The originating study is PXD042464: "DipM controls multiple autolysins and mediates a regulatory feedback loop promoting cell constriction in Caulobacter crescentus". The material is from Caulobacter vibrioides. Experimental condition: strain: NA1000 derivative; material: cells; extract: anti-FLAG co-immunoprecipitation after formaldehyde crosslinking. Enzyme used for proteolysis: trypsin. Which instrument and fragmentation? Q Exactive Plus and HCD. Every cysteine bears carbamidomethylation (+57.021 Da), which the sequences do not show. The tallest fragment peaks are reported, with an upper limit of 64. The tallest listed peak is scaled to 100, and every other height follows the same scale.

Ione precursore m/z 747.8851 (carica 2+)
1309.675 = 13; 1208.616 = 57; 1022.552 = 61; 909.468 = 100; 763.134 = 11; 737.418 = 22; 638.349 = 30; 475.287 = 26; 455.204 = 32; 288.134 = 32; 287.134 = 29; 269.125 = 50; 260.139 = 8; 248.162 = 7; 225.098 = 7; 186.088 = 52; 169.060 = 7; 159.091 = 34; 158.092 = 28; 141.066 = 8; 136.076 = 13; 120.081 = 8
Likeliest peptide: NATWLGDVYGGLTK - high
Formula: C68H103N17O21
Matched intensity: 95%
Cleavages seen: 8 of 13
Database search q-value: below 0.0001
From protein: Acylamino-acid-releasing enzyme (CCNA_01100, A0A0H3C6H0)
Residues: 361-374
Taxon: Caulobacter vibrioides
Order taken from the database: N1-A2, G6-D7, G10-L12, T13-K14
Interpreted peaks:
1309.675 = 13 <y12>; 1208.616 = 57 <y11>; 1022.552 = 61 <y10>; 909.468 = 100 <y9>; 763.134 = 11 <n/a>; 737.418 = 22 <y7>; 638.349 = 30 <y6>; 475.287 = 26 <y5>; 455.204 = 32 <b4-H2O>; 288.134 = 32 <int TW>; 287.134 = 29 <b3>; 269.125 = 50 <b3-H2O>; 260.139 = 8 <int TW-CO>; 248.162 = 7 <y2>; 225.098 = 7 <n/a>; 186.088 = 52 <b2>; 169.060 = 7 <b2-NH3>; 159.091 = 34 <imm W>; 158.092 = 28 <a2>; 141.066 = 8 <n/a>; 136.076 = 13 <imm Y>; 120.081 = 8 <n/a>